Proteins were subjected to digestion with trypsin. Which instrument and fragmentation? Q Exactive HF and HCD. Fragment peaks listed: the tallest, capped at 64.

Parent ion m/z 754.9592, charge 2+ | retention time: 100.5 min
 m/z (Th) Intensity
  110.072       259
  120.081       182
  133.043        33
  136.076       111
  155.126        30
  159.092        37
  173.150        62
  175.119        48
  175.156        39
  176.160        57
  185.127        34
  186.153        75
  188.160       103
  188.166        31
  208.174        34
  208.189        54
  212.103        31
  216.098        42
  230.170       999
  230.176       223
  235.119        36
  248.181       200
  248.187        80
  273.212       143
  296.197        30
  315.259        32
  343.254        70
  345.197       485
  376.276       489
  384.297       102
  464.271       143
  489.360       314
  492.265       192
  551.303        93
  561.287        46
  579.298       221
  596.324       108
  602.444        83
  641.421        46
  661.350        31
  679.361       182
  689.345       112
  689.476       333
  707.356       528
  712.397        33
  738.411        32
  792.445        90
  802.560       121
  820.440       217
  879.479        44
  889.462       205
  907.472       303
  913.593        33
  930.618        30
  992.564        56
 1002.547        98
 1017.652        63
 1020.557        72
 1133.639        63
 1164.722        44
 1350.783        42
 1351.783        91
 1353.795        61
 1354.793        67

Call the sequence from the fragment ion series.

Given a precursor m/z of 754.9592 and a charge of 2+, the neutral mass equals 1507.904 Da.

y-ion ladder, read starting at the C-terminus, from H2O plus a proton (19.018):
y1 376.276: +357.258 = K(+229.16)
y2 489.360: +113.084 = L/I
y3 602.444: +113.084 = L/I
y4 689.476: +87.032 = S
y5 802.560: +113.084 = L/I
y6 930.618: +128.058 = Q
y7 1017.652: +87.034 = S
y8 1164.722: +147.070 = F
Intact peptide (MH+) less the final y ion: 344.19 = D with the terminal +229.16

The b-ion series, read from the N-terminus, with a start of 1.007 (one proton):
b1 345.197: +344.190 = D with the terminal +229.16
b2 492.265: +147.068 = F
b3 579.298: +87.033 = S
b4 707.356: +128.058 = Q
b5 820.440: +113.084 = L/I
b6 907.472: +87.032 = S
b7 1020.557: +113.085 = L/I
b8 1133.639: +113.082 = L/I
Final b -> MH+ less water: 357.26 = K(+229.16)

The matching sequence is (tmt)-DFSQISILK(tmt), which has a calculated mass of 1507.902 Da. The steps do not tell L from I, so the letters chosen there are not shown by the ladders.

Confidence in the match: very high, 99%
Ion assignments:
- 376.276: y1
- 489.360: y2
- 602.444: y3
- 689.476: y4
- 802.560: y5
- 930.618: y6
- 1017.652: y7
- 1164.722: y8
- 345.197: b1
- 492.265: b2
- 579.298: b3
- 707.356: b4
- 820.440: b5
- 907.472: b6
- 1020.557: b7
- 1133.639: b8
- 913.593: y6-NH3
- 561.287: b3-H2O
- 689.345: b4-H2O
- 889.462: b6-H2O
- 1002.547: b7-H2O
- 464.271: a2
- 551.303: a3
- 679.361: a4
- 792.445: a5
- 879.479: a6
- 992.564: a7
- 216.098: SQ internal
- 120.081: Imm-F
- 230.170: intact tag